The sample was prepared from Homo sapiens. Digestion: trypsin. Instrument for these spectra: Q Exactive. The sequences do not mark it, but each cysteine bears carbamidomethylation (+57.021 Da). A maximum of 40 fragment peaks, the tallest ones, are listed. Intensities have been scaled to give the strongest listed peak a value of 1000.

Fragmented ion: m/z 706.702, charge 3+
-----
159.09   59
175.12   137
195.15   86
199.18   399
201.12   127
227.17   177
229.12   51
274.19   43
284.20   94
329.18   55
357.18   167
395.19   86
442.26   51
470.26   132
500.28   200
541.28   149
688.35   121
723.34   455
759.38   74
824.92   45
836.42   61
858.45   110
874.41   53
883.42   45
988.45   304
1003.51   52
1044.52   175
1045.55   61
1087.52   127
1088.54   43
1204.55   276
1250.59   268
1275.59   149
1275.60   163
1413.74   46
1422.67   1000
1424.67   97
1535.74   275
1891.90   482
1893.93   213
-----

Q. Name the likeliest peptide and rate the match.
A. ILGADLIFACGETEKPEVR
Assignment confidence: firm, 99%
Other candidates: none in contention

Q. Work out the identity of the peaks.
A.
- y12+, 1422.67
- y17+, 1891.90
- a2+, 199.18
- y10+, 1204.55
- y13+, 1535.74
- y4+, 500.28
- b2+, 227.17
- y9+, 1044.52
- internal LGAD, 357.18
- y11+, 1275.60
- y1+, 175.12
- b5+, 470.26
- internal DL-CO, 201.12
- y7+, 858.45
- b3+, 284.20
- a5+, 442.26
- internal DL, 229.12
- y14++, 824.92
- y2+, 274.19

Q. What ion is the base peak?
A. Identity of m/z 1422.67: y12+ - the last 12 residues (FACGETEKPEVR), charge 1+.

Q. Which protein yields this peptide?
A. Microtubule-actin cross-linking factor 1, isoforms 6/7 (MACF1, O94854), residues 2193 to 2211.

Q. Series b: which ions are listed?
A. b2, b3 and b5.

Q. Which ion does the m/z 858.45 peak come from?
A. That's y7+ at m/z 858.45, in other words the last 7 residues (TEKPEVR), charge 1+.